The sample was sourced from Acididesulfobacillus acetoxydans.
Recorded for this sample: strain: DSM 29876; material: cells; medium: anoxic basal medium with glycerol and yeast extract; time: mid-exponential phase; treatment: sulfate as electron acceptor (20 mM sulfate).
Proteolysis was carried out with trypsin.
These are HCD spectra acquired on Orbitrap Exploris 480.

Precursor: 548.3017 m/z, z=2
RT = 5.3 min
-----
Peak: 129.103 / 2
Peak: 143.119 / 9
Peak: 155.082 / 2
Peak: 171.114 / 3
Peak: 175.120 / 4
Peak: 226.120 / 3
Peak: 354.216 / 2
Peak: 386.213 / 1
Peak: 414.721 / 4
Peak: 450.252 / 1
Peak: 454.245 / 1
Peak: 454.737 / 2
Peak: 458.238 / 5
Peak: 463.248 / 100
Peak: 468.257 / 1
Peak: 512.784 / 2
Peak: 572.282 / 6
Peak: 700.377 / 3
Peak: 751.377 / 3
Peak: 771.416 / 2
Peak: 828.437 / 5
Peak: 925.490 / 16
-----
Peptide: AVPGAKNPADR
ID confidence: almost certain, 99%
Molecular formula: C46H78N16O15
Error: +5.1 ppm
Share of listed intensity explained: 97%
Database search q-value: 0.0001
Source protein: Dihydroprymidine dehydrogenase domain II, 4Fe-4S cluster (DEACI_4127, A0A8S0WRH5)
Species: Acididesulfobacillus acetoxydans
Precursor neutral mass: 1094.589 Da
Peak annotations:
ion	m/z
y9++	463.248
y9+	925.490
a2+	143.119
y5+	572.282
y8+	828.437
y4+	458.238
y1+	175.120
y8++	414.721
b2+	171.114
y6+	700.377
internal PGA	226.120
y9-NH3++	454.737
internal PGAK	354.216
y7+	771.416
internal PG	155.082
y10++	512.784
internal PGAKN	468.257
y9-H2O++	454.245
y7++	386.213